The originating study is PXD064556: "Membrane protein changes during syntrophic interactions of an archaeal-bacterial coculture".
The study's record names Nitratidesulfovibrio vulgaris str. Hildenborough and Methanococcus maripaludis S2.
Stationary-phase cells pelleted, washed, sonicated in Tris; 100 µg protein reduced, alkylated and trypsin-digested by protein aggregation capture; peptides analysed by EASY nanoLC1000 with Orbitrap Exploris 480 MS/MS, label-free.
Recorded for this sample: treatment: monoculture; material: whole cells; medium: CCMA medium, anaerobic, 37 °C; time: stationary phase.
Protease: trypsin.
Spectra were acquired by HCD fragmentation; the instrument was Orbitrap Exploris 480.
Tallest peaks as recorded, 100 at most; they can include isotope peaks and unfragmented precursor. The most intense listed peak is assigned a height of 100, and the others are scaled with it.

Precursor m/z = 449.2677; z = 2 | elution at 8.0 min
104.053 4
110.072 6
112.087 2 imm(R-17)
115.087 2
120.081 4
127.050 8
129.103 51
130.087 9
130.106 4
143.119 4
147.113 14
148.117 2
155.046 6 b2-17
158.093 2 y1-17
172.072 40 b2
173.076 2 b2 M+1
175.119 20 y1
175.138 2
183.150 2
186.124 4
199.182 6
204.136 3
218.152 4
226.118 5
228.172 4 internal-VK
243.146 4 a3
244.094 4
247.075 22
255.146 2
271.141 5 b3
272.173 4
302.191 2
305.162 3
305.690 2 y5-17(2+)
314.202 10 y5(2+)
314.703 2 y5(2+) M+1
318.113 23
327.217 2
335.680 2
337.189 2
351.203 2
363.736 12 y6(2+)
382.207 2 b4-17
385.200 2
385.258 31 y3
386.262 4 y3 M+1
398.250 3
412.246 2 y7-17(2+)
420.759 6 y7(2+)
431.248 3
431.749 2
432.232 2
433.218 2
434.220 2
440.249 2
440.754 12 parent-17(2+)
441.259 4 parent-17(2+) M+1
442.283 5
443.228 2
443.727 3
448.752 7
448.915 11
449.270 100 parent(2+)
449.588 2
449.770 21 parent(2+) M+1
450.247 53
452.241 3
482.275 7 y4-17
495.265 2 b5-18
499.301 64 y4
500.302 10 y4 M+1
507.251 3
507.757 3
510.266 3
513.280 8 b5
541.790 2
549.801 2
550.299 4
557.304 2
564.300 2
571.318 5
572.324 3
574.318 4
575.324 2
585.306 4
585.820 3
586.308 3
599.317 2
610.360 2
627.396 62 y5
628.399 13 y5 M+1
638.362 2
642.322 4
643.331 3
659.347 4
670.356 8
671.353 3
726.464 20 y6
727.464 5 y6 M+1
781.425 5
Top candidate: GNVKNPIR, 99%
Mods: none; Elemental formula: C38H68N14O11; Explained intensity: 56%; Source protein: TsaA-like domain-containing protein (MMP1202, Q6LXZ1); Position in protein: 74-81; Taxon: Methanococcus maripaludis; Measured neutral mass: 896.521 Da
Likely co-fragmented peptide: GLREEGKDQIAK [z=3] - 147.11 [y1]; 218.15 [y2]; 327.22 [b3]; 574.32 [y5]; 585.31 [b5]; 642.32 [b6]